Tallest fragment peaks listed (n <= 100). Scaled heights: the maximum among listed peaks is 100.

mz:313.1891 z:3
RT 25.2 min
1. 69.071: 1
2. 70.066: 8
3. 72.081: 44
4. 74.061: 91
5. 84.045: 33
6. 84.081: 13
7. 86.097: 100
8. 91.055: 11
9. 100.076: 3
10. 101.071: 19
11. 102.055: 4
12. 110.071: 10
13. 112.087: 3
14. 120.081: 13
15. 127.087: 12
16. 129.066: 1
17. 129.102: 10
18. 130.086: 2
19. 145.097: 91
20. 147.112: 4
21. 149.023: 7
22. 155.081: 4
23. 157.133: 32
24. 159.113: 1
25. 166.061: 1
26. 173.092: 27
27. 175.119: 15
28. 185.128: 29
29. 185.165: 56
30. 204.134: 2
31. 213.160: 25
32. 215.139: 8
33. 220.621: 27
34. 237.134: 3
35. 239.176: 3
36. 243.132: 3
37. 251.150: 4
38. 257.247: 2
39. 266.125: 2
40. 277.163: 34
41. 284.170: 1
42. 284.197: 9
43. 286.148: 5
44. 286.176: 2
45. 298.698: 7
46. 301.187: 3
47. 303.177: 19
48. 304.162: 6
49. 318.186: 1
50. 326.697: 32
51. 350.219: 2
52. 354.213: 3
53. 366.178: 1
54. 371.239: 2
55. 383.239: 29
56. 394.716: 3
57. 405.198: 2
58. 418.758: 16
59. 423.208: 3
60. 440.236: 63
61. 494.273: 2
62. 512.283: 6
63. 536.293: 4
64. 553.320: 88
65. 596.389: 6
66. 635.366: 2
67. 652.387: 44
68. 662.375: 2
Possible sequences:
  TALVIHQR	confident
Modified residues: none | Chemical formula: C41H72N14O11 | Precursor error: -5.4 ppm | Bond coverage: 7 of 7 | Taxon: Homo sapiens | Order not fixed by the main ion series: none
Peak identities: 72.081 imm. V, 74.061 a1, 84.045 imm. Q-NH3, 86.097 imm. L/I, 101.071 imm. Q, 110.071 imm. H, 112.087 imm. R-NH3, 145.097 a2, 155.081 b2-H2O, 157.133 internal-AL-CO, 173.092 b2, 175.119 y1, 185.128 internal-AL, 185.165 internal-LV-CO, 213.160 internal-LV, 220.621 y3²⁺, 251.150 internal-IH, 266.125 internal-HQ, 277.163 y4²⁺, 284.197 internal-ALV, 286.148 y2-NH3, 286.176 b3, 303.177 y2, 318.186 y5-NH3²⁺, 326.697 y5²⁺, 350.219 internal-VIH, 383.239 y6²⁺, 418.758 y7²⁺, 423.208 y3-NH3, 440.236 y3, 536.293 y4-NH3, 553.320 y4, 635.366 y5-NH3, 652.387 y5

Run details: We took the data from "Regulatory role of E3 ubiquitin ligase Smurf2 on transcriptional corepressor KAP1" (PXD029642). Organism of origin: Homo sapiens. Sample details: strain: HEK293T; material: cells; genotype: FLAG-KAP1 overexpression. The protein sample was treated with trypsin for digestion. MS/MS on Q Exactive, fragmentation by HCD.